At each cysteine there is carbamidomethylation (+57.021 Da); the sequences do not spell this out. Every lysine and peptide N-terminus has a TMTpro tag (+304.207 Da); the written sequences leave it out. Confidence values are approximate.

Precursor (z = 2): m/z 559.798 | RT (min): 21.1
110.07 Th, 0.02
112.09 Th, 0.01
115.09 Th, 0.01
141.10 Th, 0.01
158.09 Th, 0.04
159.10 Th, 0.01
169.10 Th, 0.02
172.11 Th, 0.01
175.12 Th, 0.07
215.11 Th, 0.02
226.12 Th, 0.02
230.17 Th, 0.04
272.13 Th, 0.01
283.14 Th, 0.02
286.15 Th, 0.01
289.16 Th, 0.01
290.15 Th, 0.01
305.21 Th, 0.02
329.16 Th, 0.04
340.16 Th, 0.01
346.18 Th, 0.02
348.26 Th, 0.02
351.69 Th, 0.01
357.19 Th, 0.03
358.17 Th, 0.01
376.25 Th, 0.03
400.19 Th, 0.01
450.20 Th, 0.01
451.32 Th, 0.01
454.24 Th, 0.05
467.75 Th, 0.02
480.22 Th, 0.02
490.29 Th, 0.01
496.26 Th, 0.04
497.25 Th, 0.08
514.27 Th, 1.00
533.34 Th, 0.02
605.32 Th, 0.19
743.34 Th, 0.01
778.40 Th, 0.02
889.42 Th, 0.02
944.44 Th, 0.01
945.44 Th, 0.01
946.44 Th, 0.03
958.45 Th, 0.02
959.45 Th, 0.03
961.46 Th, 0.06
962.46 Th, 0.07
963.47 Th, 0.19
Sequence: AGGDPAGGGR (very high, 99%)
PTMs: only the fixed ones
Backbone bonds with an ion: 6 of 9
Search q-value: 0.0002
Protein match: Germinal-center associated nuclear protein (Mcm3ap, Q9WUU9)
Protein positions: 998-1007
Precursor neutral mass: 1117.581 Da
Order not fixed by the main ion series: P5-A6
Ions assigned: 112.09 -> Imm-R-17, 141.10 -> internal PA-28, 158.09 -> y1-17, 169.10 -> internal PA, 175.12 -> y1, 215.11 -> y2-17, 226.12 -> internal PAG, 272.13 -> y3-17, 283.14 -> internal PAGG, 289.16 -> y3, 305.21 -> tag ion, 329.16 -> y4-17, 340.16 -> internal PAGGG, 346.18 -> y4, 348.26 -> a1, 376.25 -> b1, 400.19 -> y5-17, 490.29 -> b3, 497.25 -> y6-17, 514.27 -> y6, 605.32 -> b4, 743.34 -> y9

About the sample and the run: Sample: Mus musculus. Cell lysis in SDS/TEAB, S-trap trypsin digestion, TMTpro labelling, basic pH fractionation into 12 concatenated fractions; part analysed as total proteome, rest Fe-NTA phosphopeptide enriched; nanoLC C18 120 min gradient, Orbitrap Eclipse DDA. The sample: material: chondrocytes; extract: total protein (unenriched); fraction: 02. Proteins were digested with trypsin.